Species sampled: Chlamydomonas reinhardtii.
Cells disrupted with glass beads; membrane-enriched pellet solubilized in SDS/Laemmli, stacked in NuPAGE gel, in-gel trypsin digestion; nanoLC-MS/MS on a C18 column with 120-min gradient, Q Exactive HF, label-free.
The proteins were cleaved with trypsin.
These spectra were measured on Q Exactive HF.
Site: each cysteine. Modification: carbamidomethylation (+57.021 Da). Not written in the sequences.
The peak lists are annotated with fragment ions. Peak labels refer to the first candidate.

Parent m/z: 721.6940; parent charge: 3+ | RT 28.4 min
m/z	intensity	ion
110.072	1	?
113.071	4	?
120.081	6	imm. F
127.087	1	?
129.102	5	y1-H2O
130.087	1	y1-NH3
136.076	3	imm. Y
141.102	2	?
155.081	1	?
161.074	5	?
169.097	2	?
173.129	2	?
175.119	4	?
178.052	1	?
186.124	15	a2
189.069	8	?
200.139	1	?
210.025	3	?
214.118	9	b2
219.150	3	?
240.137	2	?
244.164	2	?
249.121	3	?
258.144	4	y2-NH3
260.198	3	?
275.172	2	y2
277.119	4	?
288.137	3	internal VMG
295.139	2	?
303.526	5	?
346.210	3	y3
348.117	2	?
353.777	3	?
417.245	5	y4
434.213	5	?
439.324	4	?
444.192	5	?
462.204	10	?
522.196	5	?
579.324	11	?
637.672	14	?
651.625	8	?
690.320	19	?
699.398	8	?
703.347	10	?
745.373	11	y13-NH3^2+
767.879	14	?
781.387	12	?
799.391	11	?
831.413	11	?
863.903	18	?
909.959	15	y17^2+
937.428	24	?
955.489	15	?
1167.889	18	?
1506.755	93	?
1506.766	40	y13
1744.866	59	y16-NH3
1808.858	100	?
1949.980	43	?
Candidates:
1. NVMGPSAPFTNRPDYVAAQK: 0.90
Mods: none
Precursor error: +1.1 ppm
Explained intensity: 26%
Bonds covered: 6 of 19
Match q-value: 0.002
Protein match: Uncharacterized protein (CHLRE_08g365692v5, A0A2K3DGU2)
Position in protein: 173-192
Organism: Chlamydomonas reinhardtii
Measured neutral mass: 2162.060 Da